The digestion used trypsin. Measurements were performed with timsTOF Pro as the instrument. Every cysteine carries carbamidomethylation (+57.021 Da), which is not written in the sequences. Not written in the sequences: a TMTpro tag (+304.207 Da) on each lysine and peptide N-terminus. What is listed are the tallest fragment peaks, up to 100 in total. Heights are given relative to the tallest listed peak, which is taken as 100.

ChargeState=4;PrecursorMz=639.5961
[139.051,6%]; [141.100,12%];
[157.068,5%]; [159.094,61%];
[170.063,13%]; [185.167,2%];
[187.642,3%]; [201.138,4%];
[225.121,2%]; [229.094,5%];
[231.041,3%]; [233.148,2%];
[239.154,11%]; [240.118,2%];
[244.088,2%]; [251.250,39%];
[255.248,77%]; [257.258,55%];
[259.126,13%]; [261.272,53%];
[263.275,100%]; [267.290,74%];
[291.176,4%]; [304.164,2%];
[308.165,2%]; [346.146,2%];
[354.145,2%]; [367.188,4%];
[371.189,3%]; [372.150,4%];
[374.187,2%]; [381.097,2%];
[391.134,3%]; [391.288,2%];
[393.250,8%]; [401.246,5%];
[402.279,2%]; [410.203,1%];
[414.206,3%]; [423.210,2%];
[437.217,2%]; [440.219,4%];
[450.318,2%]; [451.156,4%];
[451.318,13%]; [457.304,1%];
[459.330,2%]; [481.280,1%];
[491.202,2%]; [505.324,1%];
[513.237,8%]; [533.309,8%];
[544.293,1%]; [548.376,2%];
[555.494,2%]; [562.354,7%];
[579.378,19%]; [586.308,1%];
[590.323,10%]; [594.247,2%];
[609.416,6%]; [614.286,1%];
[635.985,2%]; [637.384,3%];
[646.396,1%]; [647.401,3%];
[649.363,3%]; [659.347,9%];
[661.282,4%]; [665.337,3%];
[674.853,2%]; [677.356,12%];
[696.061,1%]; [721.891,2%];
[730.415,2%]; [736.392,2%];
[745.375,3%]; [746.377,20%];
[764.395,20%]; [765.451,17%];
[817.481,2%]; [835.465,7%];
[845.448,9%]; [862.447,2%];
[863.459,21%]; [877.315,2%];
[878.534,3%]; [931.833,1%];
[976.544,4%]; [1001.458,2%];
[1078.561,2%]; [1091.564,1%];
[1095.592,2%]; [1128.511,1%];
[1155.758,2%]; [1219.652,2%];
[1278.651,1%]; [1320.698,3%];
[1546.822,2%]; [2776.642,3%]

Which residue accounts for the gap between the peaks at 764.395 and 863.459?
Delta = 99.064; match: valine (V) (residue mass 99.068).

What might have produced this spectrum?
  PMGSSVLDQQLGCLWQK	99%

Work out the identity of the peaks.
451.32 y1+, 579.38 y2+, 765.45 y3+, 878.53 y4+, 1095.59 y6+, 533.31 b2+, 590.32 b3+, 677.36 b4+, 764.40 b5+, 863.46 b6+, 976.54 b7+, 1091.56 b8+, 1219.65 b9+, 562.35 y2-NH3+, 1078.56 y6-NH3+, 659.35 b4-H2O+, 746.38 b5-H2O+, 845.45 b6-H2O+, 649.36 a4+, 736.39 a5+, 835.47 a6+, 372.15 int DQQ, 159.09 Imm-W

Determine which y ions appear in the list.
y1, y2, y3, y4 and y6.

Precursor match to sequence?
The deviation from the calculated m/z of 639.5956 is +0.8 ppm.